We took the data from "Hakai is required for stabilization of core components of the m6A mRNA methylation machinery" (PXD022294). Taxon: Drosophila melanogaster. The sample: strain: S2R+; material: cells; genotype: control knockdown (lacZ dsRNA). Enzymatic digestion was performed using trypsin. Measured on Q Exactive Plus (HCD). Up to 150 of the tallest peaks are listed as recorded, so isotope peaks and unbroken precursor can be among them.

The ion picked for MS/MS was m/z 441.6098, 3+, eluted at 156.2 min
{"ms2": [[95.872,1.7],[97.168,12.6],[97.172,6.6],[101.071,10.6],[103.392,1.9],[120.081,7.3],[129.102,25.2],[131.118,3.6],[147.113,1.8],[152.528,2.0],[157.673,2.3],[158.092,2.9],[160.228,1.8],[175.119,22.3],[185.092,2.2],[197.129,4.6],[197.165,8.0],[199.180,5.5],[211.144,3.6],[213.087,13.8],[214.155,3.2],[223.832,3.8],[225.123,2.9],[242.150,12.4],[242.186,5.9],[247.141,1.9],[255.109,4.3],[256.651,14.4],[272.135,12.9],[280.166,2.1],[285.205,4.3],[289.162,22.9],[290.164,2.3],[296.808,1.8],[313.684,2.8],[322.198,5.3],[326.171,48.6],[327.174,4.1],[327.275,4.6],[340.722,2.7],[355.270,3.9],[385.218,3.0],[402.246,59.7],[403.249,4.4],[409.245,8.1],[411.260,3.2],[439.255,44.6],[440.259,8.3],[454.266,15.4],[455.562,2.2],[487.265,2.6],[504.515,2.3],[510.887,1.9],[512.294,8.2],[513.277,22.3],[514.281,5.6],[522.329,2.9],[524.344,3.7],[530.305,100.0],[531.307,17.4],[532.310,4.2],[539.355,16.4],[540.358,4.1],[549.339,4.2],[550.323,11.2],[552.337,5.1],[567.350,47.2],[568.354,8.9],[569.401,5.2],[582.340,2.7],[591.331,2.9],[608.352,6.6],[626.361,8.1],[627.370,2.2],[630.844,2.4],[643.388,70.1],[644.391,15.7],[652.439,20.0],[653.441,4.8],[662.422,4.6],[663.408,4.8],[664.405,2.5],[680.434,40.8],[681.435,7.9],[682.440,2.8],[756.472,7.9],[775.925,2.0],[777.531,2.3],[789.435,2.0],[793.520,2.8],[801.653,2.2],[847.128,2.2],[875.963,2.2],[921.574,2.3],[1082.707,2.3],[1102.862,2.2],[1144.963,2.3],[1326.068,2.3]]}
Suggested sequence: KIPDLLLQINR (0.99)
Calculated monoisotopic mass: 1321.8082 Da | Intensity explained: 79% | Cleavages seen: 8 of 10 | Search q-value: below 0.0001 | Taxon: Drosophila melanogaster | Observed mass: 1321.808 Da | Residues whose order the peaks leave open: K1-I2, P3-D4
Identified fragments:
175.119 y1+
289.162 y2+
402.246 y3+
530.305 y4+
643.388 y5+
322.198 y5++
756.472 y6+
242.186 b2+
454.266 b4+
567.350 b5+
680.434 b6+
340.722 b6++
793.520 b7+
921.574 b8+
158.092 y1-NH3+
272.135 y2-NH3+
385.218 y3-NH3+
512.294 y4-H2O+
513.277 y4-NH3+
626.361 y5-NH3+
313.684 y5-NH3++
549.339 b5-H2O+
550.323 b5-NH3+
662.422 b6-H2O+
663.408 b6-NH3+
539.355 a5+
652.439 a6+
185.092 internal-PD-CO
211.144 internal-IP
213.087 internal-PD
214.155 internal-LQ-CO
242.150 internal-LQ
326.171 internal-IPD
439.255 internal-IPDL
552.337 internal-PDLLL
101.071 imm(Q)
290.164 y2+ 13C
327.174 internal-IPD 13C
403.249 y3+ 13C
440.259 internal-IPDL 13C
514.281 y4-NH3+ 13C
531.307 y4+ 13C
532.310 y4+ 13C2
540.358 a5+ 13C
568.354 b5+ 13C
627.370 y5-NH3+ 13C
644.391 y5+ 13C
653.441 a6+ 13C
681.435 b6+ 13C
682.440 b6+ 13C2